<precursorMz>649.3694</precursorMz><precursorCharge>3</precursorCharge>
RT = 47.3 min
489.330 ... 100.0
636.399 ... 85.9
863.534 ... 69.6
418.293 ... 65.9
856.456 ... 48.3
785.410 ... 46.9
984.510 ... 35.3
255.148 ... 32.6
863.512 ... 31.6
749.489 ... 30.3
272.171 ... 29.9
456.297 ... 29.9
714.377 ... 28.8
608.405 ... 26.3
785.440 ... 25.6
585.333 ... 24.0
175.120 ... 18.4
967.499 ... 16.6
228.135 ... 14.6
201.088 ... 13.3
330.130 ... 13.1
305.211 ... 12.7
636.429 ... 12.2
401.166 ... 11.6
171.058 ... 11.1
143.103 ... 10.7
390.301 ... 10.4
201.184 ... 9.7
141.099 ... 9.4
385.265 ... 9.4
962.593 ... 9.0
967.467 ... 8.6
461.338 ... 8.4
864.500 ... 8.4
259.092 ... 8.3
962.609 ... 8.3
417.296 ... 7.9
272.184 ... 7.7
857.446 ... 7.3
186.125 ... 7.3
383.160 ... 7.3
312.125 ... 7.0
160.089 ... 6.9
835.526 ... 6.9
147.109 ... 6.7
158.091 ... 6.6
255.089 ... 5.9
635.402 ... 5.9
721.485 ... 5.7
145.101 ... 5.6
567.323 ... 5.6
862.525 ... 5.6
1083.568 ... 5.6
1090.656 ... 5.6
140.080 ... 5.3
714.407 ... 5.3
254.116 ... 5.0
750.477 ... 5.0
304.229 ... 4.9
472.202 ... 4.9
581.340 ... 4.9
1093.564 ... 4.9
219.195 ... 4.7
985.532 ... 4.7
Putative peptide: [iTRAQ8plex]-LAFLNVQAAEEALPR [confident]
PTMs: an iTRAQ 8-plex tag on the N-terminus; Theoretical neutral mass: 1945.0940 Da; Mass error: -3.9 ppm; Share of listed intensity explained: 75%; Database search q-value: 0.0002; From protein: Glycerol-3-phosphate dehydrogenase, mitochondrial (Gpd2, Q64521); Position in protein: 558-572; Taxon: Mus musculus; Neutral mass: 1945.086 Da
What each peak is: y1-17 = 158.091, y1 = 175.120, internal AE = 201.088, internal LN = 228.135, y2-17 = 255.148, internal EE = 259.092, y2 = 272.171, cleaved tag = 305.211, internal AEE = 330.130, a1 = 390.301, internal AAEE = 401.166, b1 = 418.293, y4 = 456.297, a2 = 461.338, b2 = 489.330, y5-18 = 567.323, y5 = 585.333, a3 = 608.405, b3 = 636.399, y6 = 714.377, a4 = 721.485, b4 = 749.489, y7 = 785.410, a5 = 835.526, y8 = 856.456, b5 = 863.534, b6 = 962.593, y9-17 = 967.499, y9 = 984.510, y10 = 1083.568, b7 = 1090.656

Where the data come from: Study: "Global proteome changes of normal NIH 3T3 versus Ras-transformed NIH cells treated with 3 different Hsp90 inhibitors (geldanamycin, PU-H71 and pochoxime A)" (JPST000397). Derived from Mus musculus. Sample conditions: material: cultured fibroblast cells; time: 24 h treatment; medium: DMEM with 10% fetal bovine serum; mixed in run: normal NIH-3T3 and Ras-transformed NIH-3T3 cells treated with vehicle (DMSO), geldanamycin, PU-H71 or pochoxime A. Proteins were proteolysed with trypsin. The mass spectrometer used for acquisition was TripleTOF 5600.